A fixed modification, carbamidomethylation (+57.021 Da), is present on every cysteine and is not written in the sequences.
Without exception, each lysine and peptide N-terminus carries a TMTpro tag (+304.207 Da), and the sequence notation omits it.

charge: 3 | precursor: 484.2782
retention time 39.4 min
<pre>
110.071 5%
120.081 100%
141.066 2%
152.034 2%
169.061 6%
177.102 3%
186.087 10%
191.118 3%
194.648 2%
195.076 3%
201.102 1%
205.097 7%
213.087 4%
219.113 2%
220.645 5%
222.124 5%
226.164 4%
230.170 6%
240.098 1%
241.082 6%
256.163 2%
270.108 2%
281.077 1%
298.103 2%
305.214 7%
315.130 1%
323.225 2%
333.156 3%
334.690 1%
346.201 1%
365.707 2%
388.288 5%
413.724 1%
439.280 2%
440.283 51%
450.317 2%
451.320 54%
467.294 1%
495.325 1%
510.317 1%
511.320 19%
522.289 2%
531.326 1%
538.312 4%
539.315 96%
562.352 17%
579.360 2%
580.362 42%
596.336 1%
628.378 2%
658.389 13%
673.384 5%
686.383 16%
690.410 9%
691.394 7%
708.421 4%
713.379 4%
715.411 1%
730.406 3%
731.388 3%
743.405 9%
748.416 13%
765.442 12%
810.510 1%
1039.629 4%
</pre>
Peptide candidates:
1. YAFGQEK - very high, 98%
PTMs: only the fixed ones
Formula: C55[13C]14H105N11[15N]4O18
Calculated mass: 1449.8113 Da
Error: +1.0 ppm
Matched intensity: 83%
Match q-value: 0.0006
Observed mass: 1449.813 Da
Order not fixed by the main ion series: Y1-A2
Fragment annotation:
- 451.32: y1
- 226.16: y1^2
- 580.36: y2
- 708.42: y3
- 765.44: y4
- 539.32: b2
- 686.38: b3
- 743.41: b4
- 562.35: y2-H2O
- 690.41: y3-H2O
- 691.39: y3-NH3
- 346.20: y3-NH3^2
- 748.42: y4-NH3
- 440.28: a1
- 511.32: a2
- 658.39: a3
- 715.41: a4
- 177.10: int. FG-CO
- 186.09: int. GQ
- 191.12: int. AF-CO
- 205.10: int. FG
- 219.11: int. AF
- 315.13: int. GQE
- 333.16: int. FGQ
- 120.08: imm(F)
- 305.21: whole tag

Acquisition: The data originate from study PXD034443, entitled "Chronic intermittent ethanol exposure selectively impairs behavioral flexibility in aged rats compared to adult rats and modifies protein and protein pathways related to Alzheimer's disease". Biological source: Rattus norvegicus. Proteins were cut into peptides with trypsin. Instrument = Q Exactive HF.